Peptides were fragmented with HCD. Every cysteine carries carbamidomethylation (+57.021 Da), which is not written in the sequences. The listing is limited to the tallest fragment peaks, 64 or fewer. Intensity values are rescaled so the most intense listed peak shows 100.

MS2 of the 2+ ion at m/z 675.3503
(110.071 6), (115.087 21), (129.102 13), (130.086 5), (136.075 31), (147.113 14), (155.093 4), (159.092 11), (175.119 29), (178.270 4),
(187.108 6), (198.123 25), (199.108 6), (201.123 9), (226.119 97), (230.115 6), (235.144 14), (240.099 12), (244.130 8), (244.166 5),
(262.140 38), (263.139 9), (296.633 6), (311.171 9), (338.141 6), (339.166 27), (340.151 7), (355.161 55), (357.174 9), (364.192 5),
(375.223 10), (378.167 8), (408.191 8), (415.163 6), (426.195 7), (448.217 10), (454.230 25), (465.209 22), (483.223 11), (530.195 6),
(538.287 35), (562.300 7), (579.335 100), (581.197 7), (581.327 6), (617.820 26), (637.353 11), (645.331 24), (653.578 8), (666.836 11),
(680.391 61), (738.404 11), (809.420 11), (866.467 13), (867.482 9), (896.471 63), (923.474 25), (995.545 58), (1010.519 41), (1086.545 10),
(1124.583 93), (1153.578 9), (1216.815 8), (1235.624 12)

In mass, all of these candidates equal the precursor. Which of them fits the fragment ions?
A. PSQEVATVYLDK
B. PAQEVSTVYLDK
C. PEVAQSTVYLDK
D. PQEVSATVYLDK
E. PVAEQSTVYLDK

D fits best. Ion matches (b and y): 6 for A, 7 for B, 7 for C, 12 for D and 7 for E.

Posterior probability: 99%
Assignments: y1-H2O 129.102; y1-NH3 130.086; imm(Y) 136.075; y1 147.113; int VS 187.108; a2 198.123; int TV 201.123; b2 226.119; int VY-CO 235.144; y2-H2O 244.130; y2 262.140; int VY 263.139; int QEV-H2O 339.166; b3 355.161; int QEV 357.174; y3 375.223; b4 454.230; y4 538.287; y11-H2O 2+ 617.820; y5 637.353; precursor-NH3 2+ 666.836; y6 738.404; y8 896.471; y9 995.545; y10 1124.583; y11-NH3 1235.624